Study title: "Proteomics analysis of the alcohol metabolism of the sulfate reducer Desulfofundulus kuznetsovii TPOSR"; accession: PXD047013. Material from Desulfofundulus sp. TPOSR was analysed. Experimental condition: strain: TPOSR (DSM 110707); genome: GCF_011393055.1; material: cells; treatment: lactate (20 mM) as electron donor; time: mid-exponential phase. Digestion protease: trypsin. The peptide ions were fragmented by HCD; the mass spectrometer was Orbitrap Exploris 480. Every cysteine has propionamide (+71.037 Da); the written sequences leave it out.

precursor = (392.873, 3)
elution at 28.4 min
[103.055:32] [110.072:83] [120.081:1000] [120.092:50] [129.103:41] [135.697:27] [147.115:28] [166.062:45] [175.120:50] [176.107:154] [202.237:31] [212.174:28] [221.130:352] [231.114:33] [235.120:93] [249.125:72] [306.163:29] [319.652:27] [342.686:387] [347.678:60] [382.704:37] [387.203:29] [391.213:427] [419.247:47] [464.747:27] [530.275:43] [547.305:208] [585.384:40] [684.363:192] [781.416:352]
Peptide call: FTFPHQLMR
Confidence: 99%
PTMs: none; Calculated monoisotopic mass: 1175.5910 Da; Intensity explained: 85%; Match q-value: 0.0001; Observed mass: 1175.597 Da; Order not fixed by the main ion series: F1-T2
Fragment matches: imm(H) at 110.072 | imm(F) at 120.081 | y1 at 175.120 | a2 at 221.130 | b2-H2O at 231.114 | PH internal at 235.120 | b2 at 249.125 | y2 at 306.163 | y5++ at 342.686 | y6-NH3++ at 382.704 | y6++ at 391.213 | y3 at 419.247 | y7++ at 464.747 | y4-NH3 at 530.275 | y4 at 547.305 | y5 at 684.363 | y6 at 781.416